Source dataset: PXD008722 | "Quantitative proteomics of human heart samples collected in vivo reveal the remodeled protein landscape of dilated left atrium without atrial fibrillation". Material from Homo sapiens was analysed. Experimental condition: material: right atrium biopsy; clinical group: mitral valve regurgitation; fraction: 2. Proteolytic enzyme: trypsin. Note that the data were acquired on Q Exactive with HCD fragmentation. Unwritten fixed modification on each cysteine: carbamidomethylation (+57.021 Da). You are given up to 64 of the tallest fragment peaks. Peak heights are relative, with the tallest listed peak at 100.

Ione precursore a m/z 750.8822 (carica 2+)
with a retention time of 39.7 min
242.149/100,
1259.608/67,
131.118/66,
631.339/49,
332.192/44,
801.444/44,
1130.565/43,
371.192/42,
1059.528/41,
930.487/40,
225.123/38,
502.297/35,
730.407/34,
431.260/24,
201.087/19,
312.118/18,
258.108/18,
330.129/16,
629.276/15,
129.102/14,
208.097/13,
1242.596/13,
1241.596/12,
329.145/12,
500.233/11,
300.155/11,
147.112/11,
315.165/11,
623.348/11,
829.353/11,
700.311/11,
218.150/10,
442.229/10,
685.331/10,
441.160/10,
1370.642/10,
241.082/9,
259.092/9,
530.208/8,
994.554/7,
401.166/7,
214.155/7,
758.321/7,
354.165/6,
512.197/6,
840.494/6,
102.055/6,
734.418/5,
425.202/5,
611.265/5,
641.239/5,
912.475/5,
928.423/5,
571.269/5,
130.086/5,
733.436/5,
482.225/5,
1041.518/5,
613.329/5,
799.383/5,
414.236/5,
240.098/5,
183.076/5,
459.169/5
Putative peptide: LQEAEEAVEAVNAK (confidence 0.99)
Chemical formula: C63H105N17O25
Matched intensity: 81%
Bond coverage: 12 of 13
Source protein: Myosin-7 (MYH7, P12883)
Order not shown by the fragments: L1-Q2
Ion assignments: 242.15: b2+, 1259.61: y12+, 631.34: y6+, 332.19: y3+, 801.44: y8+, 1130.57: y11+, 371.19: b3+, 1059.53: y10+, 930.49: y9+, 225.12: b2-NH3+, 502.30: y5+, 730.41: y7+, 431.26: y4+, 201.09: int. EA, 312.12: int. EAE-H2O, 258.11: int. QE, 330.13: int. EAE, 129.10: y1-H2O+, 1242.60: y12-H2O+ 13C, 1241.60: y12-H2O+, 329.15: int. QEA, 300.16: int. EAV, 147.11: y1+, 315.17: y3-NH3+, 700.31: b6+, 218.15: y2+, 442.23: b4+, 685.33: y13-H2O++, 1370.64: y13-NH3+, 241.08: int. EE-H2O, 259.09: int. EE, 401.17: int. AEEA, 214.16: a2+, 354.17: b3-NH3+, 102.06: immonium E, 425.20: b4-NH3+, 912.48: y9-H2O+, 571.27: b5+, 130.09: y1-NH3+, 1041.52: y10-H2O+, 613.33: y6-H2O+, 414.24: y4-NH3+, 240.10: int. QE-H2O, 183.08: int. EA-H2O, 459.17: int. EAEE